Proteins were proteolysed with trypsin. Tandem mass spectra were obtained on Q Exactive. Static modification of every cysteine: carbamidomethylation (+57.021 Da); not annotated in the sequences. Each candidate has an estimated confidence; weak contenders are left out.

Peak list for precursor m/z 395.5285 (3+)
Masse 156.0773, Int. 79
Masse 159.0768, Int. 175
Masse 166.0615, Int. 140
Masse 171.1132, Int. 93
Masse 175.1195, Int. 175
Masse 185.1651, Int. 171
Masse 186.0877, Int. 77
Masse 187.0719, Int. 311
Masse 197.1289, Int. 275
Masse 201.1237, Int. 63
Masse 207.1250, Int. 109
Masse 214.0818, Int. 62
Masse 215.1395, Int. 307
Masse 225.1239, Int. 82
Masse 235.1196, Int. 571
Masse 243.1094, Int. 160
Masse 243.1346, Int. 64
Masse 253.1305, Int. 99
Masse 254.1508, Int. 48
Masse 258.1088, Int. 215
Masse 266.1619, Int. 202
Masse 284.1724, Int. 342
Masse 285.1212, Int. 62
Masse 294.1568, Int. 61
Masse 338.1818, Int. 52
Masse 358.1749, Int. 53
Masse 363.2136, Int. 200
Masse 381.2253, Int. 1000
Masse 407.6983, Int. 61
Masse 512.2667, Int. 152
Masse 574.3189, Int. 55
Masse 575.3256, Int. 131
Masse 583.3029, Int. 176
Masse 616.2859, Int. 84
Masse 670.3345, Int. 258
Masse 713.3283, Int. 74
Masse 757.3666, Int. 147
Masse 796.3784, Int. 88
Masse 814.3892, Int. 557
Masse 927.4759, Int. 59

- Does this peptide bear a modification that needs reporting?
  No modifications to list.

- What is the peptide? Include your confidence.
  1. AGEIGSSAMPHK, 0.90

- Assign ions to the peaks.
  284.1724 [y_2], 381.2253 [y_3], 512.2667 [y_4], 583.3029 [y_5], 670.3345 [y_6], 757.3666 [y_7], 814.3892 [y_8], 407.6983 [y_8²⁺], 927.4759 [y_9], 258.1088 [b_3], 266.1619 [y_2-H2O], 363.2136 [y_3-H2O], 796.3784 [y_8-H2O], 159.0768 [int. SA], 171.1132 [int. IG], 187.0719 [int. GE], 207.1250 [int. PH-CO], 215.1395 [int. EI-CO], 225.1239 [int. EI-H2O], 235.1196 [int. PH], 243.1346 [int. EI]

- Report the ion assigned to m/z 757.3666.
  The peak at m/z 757.3666 belongs to y_7, i.e. the last 7 residues (SSAMPHK), charge 1+.